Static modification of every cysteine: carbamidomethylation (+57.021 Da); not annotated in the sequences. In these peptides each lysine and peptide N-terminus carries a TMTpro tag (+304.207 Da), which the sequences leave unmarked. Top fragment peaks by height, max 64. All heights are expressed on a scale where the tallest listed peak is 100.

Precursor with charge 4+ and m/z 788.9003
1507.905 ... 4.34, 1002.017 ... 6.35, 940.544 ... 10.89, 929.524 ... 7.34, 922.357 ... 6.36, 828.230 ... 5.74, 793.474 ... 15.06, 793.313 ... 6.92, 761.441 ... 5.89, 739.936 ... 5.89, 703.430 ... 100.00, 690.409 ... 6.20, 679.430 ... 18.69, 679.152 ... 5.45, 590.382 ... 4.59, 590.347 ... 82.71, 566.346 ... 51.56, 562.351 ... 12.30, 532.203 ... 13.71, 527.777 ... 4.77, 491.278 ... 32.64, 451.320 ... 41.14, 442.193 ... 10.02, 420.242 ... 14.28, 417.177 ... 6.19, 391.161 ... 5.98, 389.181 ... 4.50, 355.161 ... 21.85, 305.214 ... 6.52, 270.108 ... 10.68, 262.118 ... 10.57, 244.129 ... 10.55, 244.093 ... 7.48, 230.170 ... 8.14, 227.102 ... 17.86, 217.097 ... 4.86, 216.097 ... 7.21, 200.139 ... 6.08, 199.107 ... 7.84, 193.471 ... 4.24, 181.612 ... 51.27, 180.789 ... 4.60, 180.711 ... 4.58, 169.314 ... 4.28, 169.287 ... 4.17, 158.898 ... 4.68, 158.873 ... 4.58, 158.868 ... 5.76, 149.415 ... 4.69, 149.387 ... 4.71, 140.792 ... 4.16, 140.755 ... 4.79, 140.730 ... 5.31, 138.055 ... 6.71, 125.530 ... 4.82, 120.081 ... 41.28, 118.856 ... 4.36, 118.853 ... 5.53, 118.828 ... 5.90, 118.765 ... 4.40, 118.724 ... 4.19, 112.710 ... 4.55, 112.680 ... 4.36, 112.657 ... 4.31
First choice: DAVLPEQSPGDFDFNEFFNLDK
Est. probability: 90%
Competing matches: nothing close
Modified residues: only the fixed ones
Calculated monoisotopic mass: 3151.5635 Da
Error: +2.7 ppm
Cleavages seen: 10 of 21
Protein match: Eukaryotic translation initiation factor 4E transporter (EIF4ENIF1, Q9NRA8)
Location: 294-315
Explained peaks:
mz,ion
120.081,F immonium
199.107,internal PE-CO
216.097,internal QS
227.102,internal PE
244.093,internal NE
262.118,internal FN
270.108,internal PGD
305.214,intact tag
355.161,internal PEQ
391.161,internal FNE
417.177,internal PGDF
420.242,b1
442.193,internal PEQS
451.320,y1
491.278,b2
532.203,internal PGDFD
562.351,a3
566.346,y2
590.347,b3
679.430,y3
703.430,b4
793.474,y4
929.524,b6
940.544,y5

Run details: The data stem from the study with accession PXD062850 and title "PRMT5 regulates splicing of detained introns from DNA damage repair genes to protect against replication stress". Sampled organism(s): Homo sapiens. The sample: material: Merkel cell carcinoma cells. Digestion: trypsin. Run on Orbitrap Eclipse, fragmented with HCD.